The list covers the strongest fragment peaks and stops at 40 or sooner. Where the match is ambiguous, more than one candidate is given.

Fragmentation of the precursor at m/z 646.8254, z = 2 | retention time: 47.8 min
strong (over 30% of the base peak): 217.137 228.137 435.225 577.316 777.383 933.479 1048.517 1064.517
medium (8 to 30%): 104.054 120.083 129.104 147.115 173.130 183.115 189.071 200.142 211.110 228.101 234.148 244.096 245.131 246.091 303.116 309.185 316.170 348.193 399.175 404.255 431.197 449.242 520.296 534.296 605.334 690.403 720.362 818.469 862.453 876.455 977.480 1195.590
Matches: {"PFADWNISGASK": "99%"}
Elemental formula: C59H85N15O18
Mass error: +12.8 ppm
Explained intensity: 27%
Cleavages seen: 7 of 11
Taxon: Leuconostoc gasicomitatum
Precursor neutral mass: 1291.636 Da
Assignments: y(1) +K (147.115), y(2) +S (234.148), y(5) +SGA (449.242), y(8) +WNI (862.453), y(9) +D (977.480), y(10) +A (1048.517), y(11) +F (1195.590), b(2) +PF (245.131), b(3) +A (316.170), b(4) +D (431.197), y(1)-H2O (129.104), a(2) (217.137), imm(F) (120.083)

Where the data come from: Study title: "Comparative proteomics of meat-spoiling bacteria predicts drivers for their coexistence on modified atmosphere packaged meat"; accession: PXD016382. Recorded for this sample: material: bacterial cells; medium: meat simulation medium; time: exponential growth phase. enzyme=trypsin. The spectra come from Q Exactive HF-X, and fragmentation was by HCD.